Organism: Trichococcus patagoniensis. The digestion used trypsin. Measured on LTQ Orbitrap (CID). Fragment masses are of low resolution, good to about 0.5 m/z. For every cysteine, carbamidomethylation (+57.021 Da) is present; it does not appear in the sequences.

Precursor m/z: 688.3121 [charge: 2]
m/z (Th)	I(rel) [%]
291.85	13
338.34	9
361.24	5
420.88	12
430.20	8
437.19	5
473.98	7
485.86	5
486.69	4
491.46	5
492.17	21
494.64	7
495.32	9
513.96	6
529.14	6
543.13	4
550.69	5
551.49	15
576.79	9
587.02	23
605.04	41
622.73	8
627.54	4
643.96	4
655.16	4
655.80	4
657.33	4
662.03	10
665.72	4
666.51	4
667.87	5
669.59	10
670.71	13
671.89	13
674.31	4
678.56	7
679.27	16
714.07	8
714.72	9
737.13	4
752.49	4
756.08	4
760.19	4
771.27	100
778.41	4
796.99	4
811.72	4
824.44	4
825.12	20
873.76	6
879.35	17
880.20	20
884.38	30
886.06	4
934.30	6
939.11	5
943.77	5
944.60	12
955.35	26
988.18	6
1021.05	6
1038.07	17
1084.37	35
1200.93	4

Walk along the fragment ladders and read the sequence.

Precursor m/z 688.3121 at 2+ works out to 1374.610 Da neutral mass.

y ions, from the C-terminus, starting at water plus a proton (19.018):
y(n) 437.19: +418.17 = residues not identified by this step
y(n) 714.07: +276.88 = possibly N + Y
y(n) 771.27: +57.20 = G
y(n) 884.38: +113.11 = L/I
y(n) 955.35: +70.97 = A
y(n) 1084.37: +129.02 = E
Final y -> MH+: 291.25 = possibly C(+57.02) + M, or K/Q + Y

b series, read from the N-terminus, starting from a proton (1.007):
b2 291.85: +290.84 = possibly C(+57.02) + M, or K/Q + Y
b3 420.88: +129.03 = E
b4 492.17: +71.29 = A
b5 605.04: +112.87 = L/I
b6 662.03: +56.99 = G
b7 825.12: +163.09 = Y
b8 939.11: +113.99 = N
b9 1038.07: +98.96 = V
The last b ion falls 319.54 short of MH+ minus water, which corresponds to possibly R + Y

Combined: <290.84>EALGYNV<319.54>. These steps give only the mass of each gap. Leu and Ile weigh the same, so both are written L.

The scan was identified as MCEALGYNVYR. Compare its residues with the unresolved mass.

290.84 Da is MC[+57.0215], whose residues add up to 291.071.
319.54 Da is YR, whose residues add up to 319.164.
The peptide's calculated mass is 1374.606 Da.

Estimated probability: 99%
Fragment annotation:
- 291.85: b_2
- 420.88: b_3
- 437.19: y_3
- 473.98: b_4-H2O
- 492.17: b_4
- 587.02: b_5-H2O
- 605.04: b_5
- 622.73: y_10^2+
- 643.96: b_6-H2O
- 662.03: b_6
- 679.27: parent-H2O^2+
- 714.07: y_5
- 771.27: y_6
- 825.12: b_7
- 884.38: y_7
- 939.11: b_8
- 955.35: y_8
- 1038.07: b_9
- 1084.37: y_9